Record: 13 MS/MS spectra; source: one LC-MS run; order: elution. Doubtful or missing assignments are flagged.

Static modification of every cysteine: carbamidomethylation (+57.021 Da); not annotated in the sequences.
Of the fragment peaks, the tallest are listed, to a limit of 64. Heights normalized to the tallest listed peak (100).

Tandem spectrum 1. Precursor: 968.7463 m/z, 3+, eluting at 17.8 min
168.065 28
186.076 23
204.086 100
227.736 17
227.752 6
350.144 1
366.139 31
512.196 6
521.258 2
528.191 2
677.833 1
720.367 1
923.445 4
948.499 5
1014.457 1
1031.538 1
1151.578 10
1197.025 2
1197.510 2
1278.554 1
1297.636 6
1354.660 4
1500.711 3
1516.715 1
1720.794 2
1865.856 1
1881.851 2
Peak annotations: none made
ID: unidentified

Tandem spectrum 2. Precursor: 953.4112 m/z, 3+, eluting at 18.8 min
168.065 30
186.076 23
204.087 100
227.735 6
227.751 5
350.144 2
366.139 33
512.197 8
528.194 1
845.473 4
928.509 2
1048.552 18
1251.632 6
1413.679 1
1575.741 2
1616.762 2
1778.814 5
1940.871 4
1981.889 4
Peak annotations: none made
ID: no peptide assigned

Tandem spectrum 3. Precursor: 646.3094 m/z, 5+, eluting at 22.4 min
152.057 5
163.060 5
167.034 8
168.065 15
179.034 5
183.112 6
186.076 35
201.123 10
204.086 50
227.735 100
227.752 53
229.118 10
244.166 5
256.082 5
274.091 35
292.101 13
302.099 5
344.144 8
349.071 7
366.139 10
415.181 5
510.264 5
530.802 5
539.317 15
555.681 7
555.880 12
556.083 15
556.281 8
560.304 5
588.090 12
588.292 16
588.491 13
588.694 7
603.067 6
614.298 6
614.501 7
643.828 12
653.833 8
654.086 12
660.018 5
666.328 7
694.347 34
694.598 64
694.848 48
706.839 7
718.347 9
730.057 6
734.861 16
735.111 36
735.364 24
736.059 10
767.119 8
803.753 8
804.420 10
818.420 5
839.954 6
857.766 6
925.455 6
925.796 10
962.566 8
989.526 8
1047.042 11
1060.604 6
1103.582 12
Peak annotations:
mz,ion
244.166,y(2) +PK
539.317,y(5) +PPT
962.566,y(9)
839.954,y(15)++
560.304,y(15)+++
989.526,y(18)++ +DAL
660.018,y(18)+++
1047.042,y(19)++ +D
229.118,b(2) +LD
344.144,b(3) +D
415.181,b(4) +A
201.123,a(2)
168.065,ox HexNAc-2H2O
186.076,ox HexNAc-H2O
204.086,ox HexNAc
274.091,ox NeuAc-H2O
292.101,ox NeuAc
366.139,ox HexHexNAc
603.067,Y1++++
736.059,Y0+++
803.753,Y1+++
1103.582,Y0++
302.099,DDA internal
ID: LDDALEDTDKKPTPKPPTPK, carrying O-linked sugar of composition HexNAc2Hex2NeuAc1 (+1021.360 Da) at an undetermined site (good)

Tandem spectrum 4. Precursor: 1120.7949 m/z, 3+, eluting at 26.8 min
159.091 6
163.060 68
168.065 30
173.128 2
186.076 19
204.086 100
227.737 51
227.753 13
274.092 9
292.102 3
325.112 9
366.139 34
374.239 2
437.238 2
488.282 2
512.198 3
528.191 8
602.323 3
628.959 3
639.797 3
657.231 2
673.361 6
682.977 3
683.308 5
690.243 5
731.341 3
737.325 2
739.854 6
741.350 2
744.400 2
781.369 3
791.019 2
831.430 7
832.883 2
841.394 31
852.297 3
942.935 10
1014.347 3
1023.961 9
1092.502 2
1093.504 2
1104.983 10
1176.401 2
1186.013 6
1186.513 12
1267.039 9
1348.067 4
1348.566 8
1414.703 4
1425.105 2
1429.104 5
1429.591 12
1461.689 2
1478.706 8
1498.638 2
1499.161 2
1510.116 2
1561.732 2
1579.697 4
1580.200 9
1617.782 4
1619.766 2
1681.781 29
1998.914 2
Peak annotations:
mz,ion
374.239,y(3) +NIK
488.282,y(4) +N
602.323,y(5) +N
673.361,y(6) +A
744.400,y(7) +A
831.430,y(8) +S
1092.502,y(10) +NM[+15.9949]
639.797,y(11)++ +W
173.128,a(2)
168.065,ox HexNAc-2H2O
186.076,ox HexNAc-H2O
204.086,ox HexNAc
274.092,ox NeuAc-H2O
292.102,ox NeuAc
366.139,ox HexHexNAc
512.198,ox HexHexNAcFuc
528.191,ox Hex2HexNAc
628.959,Y2+++
657.231,ox HexHexNAcNeuAc
682.977,Y3+++
739.854,Y0++
841.394,Y1++
942.935,Y2++
1023.961,Y3++
1104.983,Y4++
1186.013,Y5++
1478.706,Y0
1681.781,Y1
159.091,imm W
683.308,Y3+++ 13C
1093.504,y(10) 13C
1186.513,Y5++ 13C
ID: SLWNM[+15.9949]SAANNNIK with an N-glycan of about 1882 Da, composition not settled (good)

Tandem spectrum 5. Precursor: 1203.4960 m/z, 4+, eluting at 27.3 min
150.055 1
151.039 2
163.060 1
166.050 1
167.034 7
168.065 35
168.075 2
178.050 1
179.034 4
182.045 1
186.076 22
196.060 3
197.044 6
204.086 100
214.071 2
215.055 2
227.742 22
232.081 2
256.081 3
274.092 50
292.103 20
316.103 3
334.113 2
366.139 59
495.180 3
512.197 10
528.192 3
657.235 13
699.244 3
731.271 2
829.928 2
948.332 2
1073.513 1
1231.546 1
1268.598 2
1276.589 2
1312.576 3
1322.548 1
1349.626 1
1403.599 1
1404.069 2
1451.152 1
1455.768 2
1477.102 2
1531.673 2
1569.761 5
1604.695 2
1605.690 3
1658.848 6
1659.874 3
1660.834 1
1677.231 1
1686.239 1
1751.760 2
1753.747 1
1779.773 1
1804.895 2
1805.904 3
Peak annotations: none made
ID: unassigned

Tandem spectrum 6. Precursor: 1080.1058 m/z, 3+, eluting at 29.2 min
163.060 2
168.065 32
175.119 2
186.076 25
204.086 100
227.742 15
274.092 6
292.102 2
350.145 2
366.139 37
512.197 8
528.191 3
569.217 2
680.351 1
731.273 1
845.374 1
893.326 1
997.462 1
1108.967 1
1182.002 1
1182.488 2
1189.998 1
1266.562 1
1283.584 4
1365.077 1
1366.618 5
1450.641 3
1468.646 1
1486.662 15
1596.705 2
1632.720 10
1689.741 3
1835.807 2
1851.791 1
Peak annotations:
mz,ion
175.119,y(1) +R
680.351,y(5)
997.462,y(8) +GME
168.065,ox HexNAc-2H2O
186.076,ox HexNAc-H2O
204.086,ox HexNAc
274.092,ox NeuAc-H2O
292.102,ox NeuAc
366.139,ox HexHexNAc
528.191,ox Hex2HexNAc
845.374,Y2++
1283.584,Y0
1486.662,Y1
1689.741,Y2
1851.791,Y3
ID: NATGMEVGWYR, glycosylated (about 1955 Da of glycan, composition uncertain) (good)

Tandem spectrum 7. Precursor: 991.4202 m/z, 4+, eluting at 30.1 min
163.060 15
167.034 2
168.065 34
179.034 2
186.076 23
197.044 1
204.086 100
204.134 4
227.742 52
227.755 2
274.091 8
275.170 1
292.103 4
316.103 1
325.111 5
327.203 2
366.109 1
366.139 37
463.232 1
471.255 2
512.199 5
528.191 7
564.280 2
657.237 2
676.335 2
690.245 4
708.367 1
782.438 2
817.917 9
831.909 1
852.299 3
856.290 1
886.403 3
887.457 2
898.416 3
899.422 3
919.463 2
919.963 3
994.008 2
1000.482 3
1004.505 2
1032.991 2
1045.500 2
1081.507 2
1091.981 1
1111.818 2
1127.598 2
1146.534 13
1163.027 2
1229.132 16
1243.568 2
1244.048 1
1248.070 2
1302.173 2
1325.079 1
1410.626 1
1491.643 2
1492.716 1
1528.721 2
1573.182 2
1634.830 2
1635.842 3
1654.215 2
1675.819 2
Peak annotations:
mz,ion
204.134,y(2) +GK
463.232,y(4) +CV
564.280,y(5) +T
327.203,b(3) +VIN
708.367,b(6) +FYA
168.065,ox HexNAc-2H2O
186.076,ox HexNAc-H2O
204.086,ox HexNAc
366.139,ox HexHexNAc
512.199,ox HexHexNAcFuc
528.191,ox Hex2HexNAc
886.403,Y3+++
1146.534,Y1++
1248.070,Y2++
ID: VINFYAGANQSM[+15.9949]NVTCVGK, glycosylated (about 1874 Da of glycan, composition uncertain) (good)

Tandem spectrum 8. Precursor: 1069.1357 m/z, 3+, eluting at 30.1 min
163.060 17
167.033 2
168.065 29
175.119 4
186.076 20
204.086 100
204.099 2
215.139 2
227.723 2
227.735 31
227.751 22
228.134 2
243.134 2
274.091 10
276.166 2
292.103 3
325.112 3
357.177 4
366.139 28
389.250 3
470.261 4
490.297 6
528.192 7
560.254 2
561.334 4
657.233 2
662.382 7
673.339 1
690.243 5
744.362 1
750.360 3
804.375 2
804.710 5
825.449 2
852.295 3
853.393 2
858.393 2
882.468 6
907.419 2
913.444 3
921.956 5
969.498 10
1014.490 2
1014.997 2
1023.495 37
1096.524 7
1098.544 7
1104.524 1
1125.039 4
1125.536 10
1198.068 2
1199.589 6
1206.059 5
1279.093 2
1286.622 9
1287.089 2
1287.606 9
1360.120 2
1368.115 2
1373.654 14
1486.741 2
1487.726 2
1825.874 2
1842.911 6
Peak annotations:
mz,ion
175.119,y(1) +R
276.166,y(2) +T
389.250,y(3) +L
490.297,y(4) +T
561.334,y(5) +A
662.382,y(6) +T
825.449,y(7) +Y
882.468,y(8) +G
969.498,y(9) +S
1098.544,y(10) +E
1199.589,y(11) +T
1286.622,y(12) +S
1373.654,y(13) +S
1486.741,y(14) +L
243.134,b(2) +LE
357.177,b(3) +N
470.261,b(4) +L
215.139,a(2)
168.065,ox HexNAc-2H2O
186.076,ox HexNAc-H2O
204.086,ox HexNAc
366.139,ox HexHexNAc
528.192,ox Hex2HexNAc
750.360,Y2+++
804.375,Y3+++
858.393,Y4+++
921.956,Y0++
1023.495,Y1++
1096.524,Y1+Fuc++
1125.039,Y2++
1198.068,Y2+Fuc++
1206.059,Y3++
1287.089,Y4++
1368.115,Y5++
1842.911,Y0
228.134,NL internal
804.710,Y3+++ 13C
1125.536,Y2++ 13C
ID: LENLSSTESGYTATLTR carrying about 1362 Da of N-glycan of unsettled composition (good)

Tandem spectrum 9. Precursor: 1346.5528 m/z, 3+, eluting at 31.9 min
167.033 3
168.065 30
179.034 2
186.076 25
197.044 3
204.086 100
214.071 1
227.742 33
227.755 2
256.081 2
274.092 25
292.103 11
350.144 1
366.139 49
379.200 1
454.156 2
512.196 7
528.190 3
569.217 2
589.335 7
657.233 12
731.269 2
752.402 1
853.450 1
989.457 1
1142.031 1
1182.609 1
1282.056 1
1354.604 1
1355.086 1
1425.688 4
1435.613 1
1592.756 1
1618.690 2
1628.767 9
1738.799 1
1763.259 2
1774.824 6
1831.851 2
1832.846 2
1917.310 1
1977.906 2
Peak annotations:
mz,ion
379.200,y(3) +TMK
589.335,y(5) +PL
752.402,y(6) +Y
853.450,y(7) +T
1182.609,y(10) +SLE
168.065,ox HexNAc-2H2O
186.076,ox HexNAc-H2O
204.086,ox HexNAc
274.092,ox NeuAc-H2O
292.103,ox NeuAc
366.139,ox HexHexNAc
512.196,ox HexHexNAcFuc
528.190,ox Hex2HexNAc
657.233,ox HexHexNAcNeuAc
989.457,Y2+Fuc++
1425.688,Y0
1628.767,Y1
1774.824,Y1+Fuc
1831.851,Y2
1977.906,Y2+Fuc
1832.846,Y2 13C
ID: NESLETYPLTMK plus an N-glycan near 2612 Da; its composition is open (good)

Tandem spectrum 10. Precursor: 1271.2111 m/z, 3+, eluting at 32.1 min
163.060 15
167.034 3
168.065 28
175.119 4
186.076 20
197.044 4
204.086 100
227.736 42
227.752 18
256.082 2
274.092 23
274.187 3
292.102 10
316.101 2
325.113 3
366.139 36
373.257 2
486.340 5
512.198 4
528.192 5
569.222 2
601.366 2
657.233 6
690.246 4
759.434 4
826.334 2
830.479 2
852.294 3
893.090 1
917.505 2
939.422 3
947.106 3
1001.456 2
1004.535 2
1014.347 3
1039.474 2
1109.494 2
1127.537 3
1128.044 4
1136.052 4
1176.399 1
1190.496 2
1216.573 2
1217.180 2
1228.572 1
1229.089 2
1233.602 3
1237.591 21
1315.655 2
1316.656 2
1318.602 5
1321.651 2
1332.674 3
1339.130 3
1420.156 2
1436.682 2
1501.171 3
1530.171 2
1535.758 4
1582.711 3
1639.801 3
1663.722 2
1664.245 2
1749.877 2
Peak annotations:
mz,ion
175.119,y(1) +R
274.187,y(2) +V
373.257,y(3) +V
486.340,y(4) +L
601.366,y(5) +D
759.434,y(7) +SA
830.479,y(8) +A
917.505,y(9) +S
1004.535,y(10) +S
1233.602,y(12) +DN
1332.674,y(13) +V
826.334,b(7)
939.422,b(8) +I
1216.573,y(12)-NH3
1315.655,y(13)-NH3
168.065,ox HexNAc-2H2O
186.076,ox HexNAc-H2O
204.086,ox HexNAc
366.139,ox HexHexNAc
528.192,ox Hex2HexNAc
893.090,Y2+++
947.106,Y3+++
1136.052,Y0++
1237.591,Y1++
1339.130,Y2++
1420.156,Y3++
1501.171,Y4++
1316.656,y(13)-NH3 13C
ID: YTCTAQTIVDNSSASADLVVR with an N-glycan of about 1541 Da, composition not settled (good)

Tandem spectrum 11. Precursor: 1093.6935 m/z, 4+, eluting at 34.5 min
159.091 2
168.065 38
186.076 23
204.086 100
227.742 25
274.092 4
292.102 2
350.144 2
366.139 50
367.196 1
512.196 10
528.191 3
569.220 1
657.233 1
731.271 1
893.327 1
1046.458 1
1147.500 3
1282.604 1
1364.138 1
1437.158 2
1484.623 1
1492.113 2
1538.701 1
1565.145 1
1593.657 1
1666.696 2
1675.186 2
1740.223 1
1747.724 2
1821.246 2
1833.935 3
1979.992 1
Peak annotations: none made
ID: no reliable match

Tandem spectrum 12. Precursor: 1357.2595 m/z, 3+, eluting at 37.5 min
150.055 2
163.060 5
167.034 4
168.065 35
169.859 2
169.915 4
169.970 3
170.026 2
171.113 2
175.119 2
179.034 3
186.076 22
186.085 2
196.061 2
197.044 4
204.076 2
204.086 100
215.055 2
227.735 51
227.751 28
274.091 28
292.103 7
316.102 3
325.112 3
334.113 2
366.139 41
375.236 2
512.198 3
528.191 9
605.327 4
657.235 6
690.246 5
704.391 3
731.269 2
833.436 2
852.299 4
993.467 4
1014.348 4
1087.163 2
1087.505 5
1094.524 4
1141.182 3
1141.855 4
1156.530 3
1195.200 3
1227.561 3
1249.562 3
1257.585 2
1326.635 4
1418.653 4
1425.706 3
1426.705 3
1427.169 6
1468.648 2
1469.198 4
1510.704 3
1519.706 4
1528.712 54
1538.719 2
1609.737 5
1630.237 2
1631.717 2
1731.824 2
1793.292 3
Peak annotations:
mz,ion
175.119,y(1) +R
375.236,y(3) +LS
605.327,y(5) +TE
704.391,y(6) +V
833.436,y(7) +E
993.467,y(8) +C
1094.524,y(9) +T
1257.585,y(10) +Y
171.113,b(2) +GI
1156.530,b(11)
1227.561,b(12) +A
1326.635,b(13) +V
1425.706,b(14) +V
1609.737,y(14)-NH3
168.065,ox HexNAc-2H2O
186.076,ox HexNAc-H2O
204.086,ox HexNAc
366.139,ox HexHexNAc
528.191,ox Hex2HexNAc
1087.163,Y2+++
1141.182,Y3+++
1195.200,Y4+++
1427.169,Y0++
1528.712,Y1++
1630.237,Y2++
1087.505,Y2+++ 13C
1426.705,b(14) 13C
ID: GIASLTMDTHEAVVGNYTCEVTELSR carrying about 1216 Da of N-glycan of unsettled composition (good)

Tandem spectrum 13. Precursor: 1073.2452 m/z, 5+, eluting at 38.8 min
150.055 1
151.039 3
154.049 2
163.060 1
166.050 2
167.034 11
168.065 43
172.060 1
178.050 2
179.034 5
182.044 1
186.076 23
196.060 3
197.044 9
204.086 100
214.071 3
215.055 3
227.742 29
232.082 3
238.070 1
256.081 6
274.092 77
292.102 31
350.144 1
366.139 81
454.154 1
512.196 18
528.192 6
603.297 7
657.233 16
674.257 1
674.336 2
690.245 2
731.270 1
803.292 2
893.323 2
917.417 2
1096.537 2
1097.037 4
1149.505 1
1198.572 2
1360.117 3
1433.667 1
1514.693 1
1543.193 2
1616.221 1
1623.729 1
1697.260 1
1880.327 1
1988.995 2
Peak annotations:
mz,ion
603.297,y(5)
674.336,y(6) +A
917.417,y(8) +NE
1149.505,y(10) +TM
168.065,ox HexNAc-2H2O
186.076,ox HexNAc-H2O
204.086,ox HexNAc
274.092,ox NeuAc-H2O
292.102,ox NeuAc
366.139,ox HexHexNAc
512.196,ox HexHexNAcFuc
528.192,ox Hex2HexNAc
657.233,ox HexHexNAcNeuAc
1096.537,Y1++
1360.117,Y4++
1988.995,Y0
1097.037,Y1++ 13C
ID: AVISLLN[+3372.1902]ETMNEAPEETK via the M+1 peak (good)
Explained intensity: 80%

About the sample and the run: Digested with trypsin. Fragmented using HCD.